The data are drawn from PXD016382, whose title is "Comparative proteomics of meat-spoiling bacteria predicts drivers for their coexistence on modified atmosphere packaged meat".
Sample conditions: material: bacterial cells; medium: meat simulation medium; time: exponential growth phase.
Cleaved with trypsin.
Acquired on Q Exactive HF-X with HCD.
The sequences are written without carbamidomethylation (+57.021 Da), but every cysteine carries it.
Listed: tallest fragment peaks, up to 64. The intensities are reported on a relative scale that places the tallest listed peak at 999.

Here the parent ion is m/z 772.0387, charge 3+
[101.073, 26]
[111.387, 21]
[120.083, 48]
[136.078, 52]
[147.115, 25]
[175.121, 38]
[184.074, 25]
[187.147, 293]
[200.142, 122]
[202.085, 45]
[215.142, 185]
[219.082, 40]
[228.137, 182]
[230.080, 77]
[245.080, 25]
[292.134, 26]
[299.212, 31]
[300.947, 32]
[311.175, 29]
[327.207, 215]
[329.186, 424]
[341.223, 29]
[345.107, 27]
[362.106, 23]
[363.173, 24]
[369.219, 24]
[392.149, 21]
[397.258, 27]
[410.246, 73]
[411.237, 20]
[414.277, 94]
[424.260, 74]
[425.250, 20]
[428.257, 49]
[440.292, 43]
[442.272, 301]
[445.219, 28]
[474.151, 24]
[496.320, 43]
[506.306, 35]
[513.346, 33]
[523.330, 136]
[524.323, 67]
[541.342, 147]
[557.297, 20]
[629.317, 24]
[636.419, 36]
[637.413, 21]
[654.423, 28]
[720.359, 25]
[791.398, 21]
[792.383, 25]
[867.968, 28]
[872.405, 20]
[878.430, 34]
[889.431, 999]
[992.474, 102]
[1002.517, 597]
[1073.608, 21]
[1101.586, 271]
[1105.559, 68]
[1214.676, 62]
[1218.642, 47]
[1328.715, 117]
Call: NDDEFYQALLINSAYCHLK
Chance of being right: 0.90
Close rivals: n/a
Precursor error: +8.9 ppm | Source protein: Topological determinant of cell division (RAK27_08890, A0AAW9K690) | Species: Carnobacterium maltaromaticum | Stretches of unproven order: N1-D2, F5-L9, H17-L18
Explained peaks: 992.474: y8 | 230.080: b2 | 1105.559: y9 | 136.078: immonium Y | 120.083: immonium F | 1218.642: y10 | 202.085: a2 | 878.430: y7 | 397.258: y3 | 345.107: b3 | 101.073: immonium Q | 720.359: y5 | 147.115: y1 | 474.151: b4 | 791.398: y6 | 557.297: y4